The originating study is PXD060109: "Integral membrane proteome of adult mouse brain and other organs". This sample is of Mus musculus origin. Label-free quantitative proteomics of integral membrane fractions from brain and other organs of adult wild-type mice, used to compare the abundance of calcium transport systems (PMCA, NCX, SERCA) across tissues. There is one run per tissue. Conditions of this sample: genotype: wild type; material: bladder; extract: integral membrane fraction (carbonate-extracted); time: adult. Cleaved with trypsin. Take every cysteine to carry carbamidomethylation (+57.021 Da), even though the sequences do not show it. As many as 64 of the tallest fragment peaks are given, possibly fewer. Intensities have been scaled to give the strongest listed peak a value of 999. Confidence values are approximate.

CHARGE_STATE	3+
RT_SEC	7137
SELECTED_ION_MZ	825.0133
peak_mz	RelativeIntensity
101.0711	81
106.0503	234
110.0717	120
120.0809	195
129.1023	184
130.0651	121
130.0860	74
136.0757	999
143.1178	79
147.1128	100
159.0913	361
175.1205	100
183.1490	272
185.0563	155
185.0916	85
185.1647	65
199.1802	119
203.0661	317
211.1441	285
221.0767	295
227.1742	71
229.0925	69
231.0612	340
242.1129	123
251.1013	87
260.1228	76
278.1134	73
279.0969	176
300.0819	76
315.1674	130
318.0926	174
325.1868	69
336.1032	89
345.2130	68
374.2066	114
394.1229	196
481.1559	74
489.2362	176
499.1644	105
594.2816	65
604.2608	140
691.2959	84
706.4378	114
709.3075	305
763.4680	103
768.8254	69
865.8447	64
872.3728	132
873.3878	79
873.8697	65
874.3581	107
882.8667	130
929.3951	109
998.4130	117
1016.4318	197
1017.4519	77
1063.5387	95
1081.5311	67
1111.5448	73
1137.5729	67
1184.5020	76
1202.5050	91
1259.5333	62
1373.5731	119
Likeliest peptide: LLDDHDYGSWGNYNNPLYDDS [confident]
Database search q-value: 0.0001
Protein match: Prostate androgen-regulated mucin-like protein 1 homolog (Parm1, Q923D3)
Protein's organism: Mus musculus
Observed mass: 2472.018 Da
Residues whose order the peaks leave open: D3-H5, P16-L17
Peak annotations:
106.0503	y1 +S
221.0767	y2 +D
336.1032	y3 +D
499.1644	y4 +Y
227.1742	b2 +LL
594.2816	b5 +DDH
709.3075	b6 +D
872.3728	b7 +Y
929.3951	b8 +G
1016.4318	b9 +S
1202.5050	b10 +W
1259.5333	b11 +G
1373.5731	b12 +N
768.8254	b13²⁺ +Y
882.8667	b15²⁺ +NN
1184.5020	b20²⁺
203.0661	y2-H2O
318.0926	y3-H2O
481.1559	y4-H2O
691.2959	b6-H2O
998.4130	b9-H2O
873.8697	b15-H2O²⁺
874.3581	b15-NH3²⁺
199.1802	a2
183.1490	internal PL-CO
211.1441	internal PL
229.0925	internal NN
231.0612	internal DD
251.1013	internal DY-CO
278.1134	internal NY
279.0969	internal DY
325.1868	internal NPL
374.2066	internal PLY
394.1229	internal YDD
489.2362	internal PLYD
604.2608	internal PLYDD
110.0717	imm. H
136.0757	imm. Y
159.0913	imm. W